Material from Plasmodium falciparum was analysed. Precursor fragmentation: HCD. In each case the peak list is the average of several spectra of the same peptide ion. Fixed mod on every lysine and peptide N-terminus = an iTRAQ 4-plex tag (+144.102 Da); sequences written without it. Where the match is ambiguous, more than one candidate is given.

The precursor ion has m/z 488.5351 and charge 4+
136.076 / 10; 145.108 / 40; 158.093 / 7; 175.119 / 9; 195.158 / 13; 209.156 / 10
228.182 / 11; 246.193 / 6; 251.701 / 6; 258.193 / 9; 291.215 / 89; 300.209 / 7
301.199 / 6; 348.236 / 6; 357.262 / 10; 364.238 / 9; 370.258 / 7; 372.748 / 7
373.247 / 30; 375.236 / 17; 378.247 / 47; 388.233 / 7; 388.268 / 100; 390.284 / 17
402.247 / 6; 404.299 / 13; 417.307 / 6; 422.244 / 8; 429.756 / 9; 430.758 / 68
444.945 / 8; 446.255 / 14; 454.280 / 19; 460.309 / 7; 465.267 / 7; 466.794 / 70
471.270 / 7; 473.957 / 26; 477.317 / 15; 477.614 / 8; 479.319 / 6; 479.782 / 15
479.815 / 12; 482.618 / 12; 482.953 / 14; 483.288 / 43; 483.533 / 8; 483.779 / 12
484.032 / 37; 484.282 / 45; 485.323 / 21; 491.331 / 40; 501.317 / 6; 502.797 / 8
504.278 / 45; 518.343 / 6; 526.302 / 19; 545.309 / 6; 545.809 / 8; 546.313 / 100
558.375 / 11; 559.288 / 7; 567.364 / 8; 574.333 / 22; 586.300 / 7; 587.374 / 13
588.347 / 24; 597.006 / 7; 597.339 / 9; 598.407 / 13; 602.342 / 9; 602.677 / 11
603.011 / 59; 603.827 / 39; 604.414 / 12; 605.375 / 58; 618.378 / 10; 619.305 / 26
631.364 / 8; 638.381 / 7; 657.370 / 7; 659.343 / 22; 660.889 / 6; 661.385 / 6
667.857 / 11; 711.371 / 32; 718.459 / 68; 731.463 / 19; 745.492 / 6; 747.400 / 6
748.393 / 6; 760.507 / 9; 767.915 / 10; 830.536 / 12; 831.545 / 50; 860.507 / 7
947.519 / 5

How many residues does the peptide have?
The peptide has 13 residues.

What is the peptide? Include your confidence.
1. KISQDSIKDELSR (0.99)

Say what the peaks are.
145.108 tag ion, 158.093 y1-NH3, 175.119 y1, 209.156 b1^2, 300.209 b3-H2O^2, 364.238 b4-H2O^2, 373.247 b4^2, 375.236 y3, 417.307 b1, 422.244 b5-NH3^2, 430.758 b5^2, 444.945 b8^3, 446.255 y6^2, 465.267 b6-H2O^2, 483.288 b9^3, 484.032 p-H2O^4, 484.282 p-NH3^4, 501.317 internal-IKD, 502.797 y7^2, 504.278 y4, 526.302 b10^3, 546.313 y8^2, 588.347 internal-DSIK, 603.827 y9^2, 619.305 y5, 659.343 y10-NH3^2, 667.857 y10^2, 711.371 y11^2, 767.915 y12^2, 860.507 b5